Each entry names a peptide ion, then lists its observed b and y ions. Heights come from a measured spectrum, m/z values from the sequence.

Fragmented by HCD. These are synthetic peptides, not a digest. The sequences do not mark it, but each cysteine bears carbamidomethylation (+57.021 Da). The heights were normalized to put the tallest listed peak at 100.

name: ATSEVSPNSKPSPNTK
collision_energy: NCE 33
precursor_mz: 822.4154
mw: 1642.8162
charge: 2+
ions:
  147.11: 10  # y1
  173.09: 14  # b2
  248.16: 10  # y2
  260.12: 10  # b3
  389.17: 51  # b4
  459.26: 40  # y4
  488.24: 14  # b5
  535.29: 23  # y10^2
  575.27: 26  # b6
  578.80: 33  # y11^2
  643.34: 88  # y6
  692.86: 13  # y13^2
  736.37: 32  # y14^2
  771.44: 12  # y7
  858.47: 31  # y8
  1069.56: 100  # y10
  1156.60: 92  # y11
  1255.66: 22  # y12

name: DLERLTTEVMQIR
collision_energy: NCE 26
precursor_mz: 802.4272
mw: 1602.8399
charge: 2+
ions:
  175.12: 12  # y1
  514.26: 4  # b4
  623.85: 22  # y10^2
  646.37: 8  # y5
  728.39: 3  # b6
  744.91: 100  # y12^2
  876.46: 3  # y7
  958.48: 10  # b8
  977.51: 7  # y8
  1429.74: 5  # b12

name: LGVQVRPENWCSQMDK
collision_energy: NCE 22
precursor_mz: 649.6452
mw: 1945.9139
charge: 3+
ions:
  171.11: 13  # b2
  270.18: 13  # b3
  327.21: 4  # b6^2
  398.24: 4  # b4
  477.69: 4  # y7^2
  534.72: 4  # y8^2
  590.32: 7  # b10^2
  670.33: 4  # b11^2
  725.81: 30  # y11^2
  768.30: 12  # y6
  775.35: 63  # y12^2
  839.38: 100  # y13^2
  843.40: 15  # b14^2
  888.91: 24  # y14^2
  917.42: 69  # y15^2

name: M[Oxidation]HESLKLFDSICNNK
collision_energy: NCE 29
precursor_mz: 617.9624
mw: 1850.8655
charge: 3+
ions:
  147.11: 80  # y1
  261.16: 35  # y2
  285.10: 35  # b2
  375.20: 22  # y3
  428.22: 31  # b7^2
  501.18: 27  # b4
  535.23: 62  # y4
  559.27: 18  # b9^2
  602.79: 19  # b10^2
  614.26: 29  # b5
  648.31: 24  # y5
  676.36: 80  # y11^2
  735.35: 86  # y6
  784.39: 70  # y13^2
  850.37: 100  # y7
  852.92: 27  # y14^2
  997.44: 100  # y8
  1110.52: 26  # y9

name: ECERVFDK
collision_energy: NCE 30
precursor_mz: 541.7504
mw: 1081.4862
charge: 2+
ions:
  147.11: 79  # y1
  262.14: 55  # y2
  290.08: 10  # b2
  332.69: 4  # y5^2
  409.21: 25  # y3
  419.12: 2  # b3
  477.23: 46  # y7^2
  508.28: 11  # y4
  575.22: 15  # b4
  664.38: 14  # y5
  674.29: 15  # b5
  793.42: 32  # y6
  821.36: 37  # b6
  936.39: 100  # b7
  953.45: 19  # y7

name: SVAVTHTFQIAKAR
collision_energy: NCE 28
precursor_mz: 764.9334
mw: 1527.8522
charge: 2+
ions:
  175.12: 93  # y1
  187.11: 21  # b2
  258.14: 91  # b3
  357.21: 16  # b4
  445.29: 22  # y4
  458.26: 20  # b5
  536.31: 33  # y9^2
  586.83: 93  # y10^2
  636.36: 51  # y11^2
  671.88: 96  # y12^2
  686.43: 20  # y6
  696.37: 19  # b7
  833.50: 48  # y7
  843.44: 26  # b8
  934.55: 59  # y8
  1071.61: 87  # y9
  1172.65: 100  # y10
  1342.76: 18  # y12

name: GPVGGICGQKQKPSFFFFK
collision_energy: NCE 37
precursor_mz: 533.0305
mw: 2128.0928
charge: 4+
ions:
  147.11: 54  # y1
  155.08: 100  # b2
  254.15: 17  # b3
  294.18: 60  # y2
  311.17: 10  # b4
  368.19: 3  # b5
  441.25: 34  # y3
  460.24: 24  # y7^2
  524.29: 5  # y8^2
  550.28: 9  # y13^3
  588.32: 52  # y9^2
  588.32: 52  # y4
  652.36: 6  # y10^2
  654.35: 5  # b13^2
  697.86: 2  # b14^2
  735.39: 19  # y5
  744.90: 15  # y12^2
  771.40: 4  # b15^2
  822.42: 20  # y6
  824.92: 8  # y13^2
  844.93: 3  # b16^2
  919.47: 73  # y7
  1047.57: 11  # y8
  1175.62: 8  # y9
  1303.72: 4  # y10

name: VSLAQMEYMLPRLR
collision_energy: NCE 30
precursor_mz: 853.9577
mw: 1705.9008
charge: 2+
ions:
  175.12: 100  # y1
  187.11: 25  # b2
  288.20: 18  # y2
  300.19: 27  # b3
  371.23: 23  # b4
  474.78: 47  # y7^2
  499.29: 23  # b5
  541.36: 72  # y4
  604.82: 17  # y9^2
  630.33: 23  # b6
  654.44: 21  # y5
  668.85: 46  # y10^2
  704.37: 62  # y11^2
  760.91: 54  # y12^2
  804.42: 35  # y13^2
  948.54: 65  # y7
  1053.47: 23  # b9
  1077.59: 43  # y8
  1208.63: 35  # y9
  1336.69: 29  # y10
  1532.80: 26  # b13

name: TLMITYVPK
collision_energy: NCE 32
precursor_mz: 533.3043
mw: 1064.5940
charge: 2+
ions:
  147.11: 9  # y1
  215.14: 99  # b2
  244.17: 100  # y2
  343.23: 12  # y3
  346.18: 27  # b3
  360.72: 1  # y6^2
  426.24: 2  # y7^2
  459.26: 3  # b4
  506.30: 8  # y4
  560.31: 1  # b5
  607.34: 38  # y5
  720.43: 41  # y6
  723.37: 1  # b6
  851.47: 69  # y7
  964.55: 2  # y8

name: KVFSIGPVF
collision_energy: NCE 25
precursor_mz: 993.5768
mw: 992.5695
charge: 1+
ions:
  362.21: 19  # y3
  419.23: 18  # y4
  462.27: 8  # b4
  532.31: 21  # y5
  575.36: 100  # b5
  619.34: 14  # y6
  632.38: 50  # b6
  828.50: 90  # b8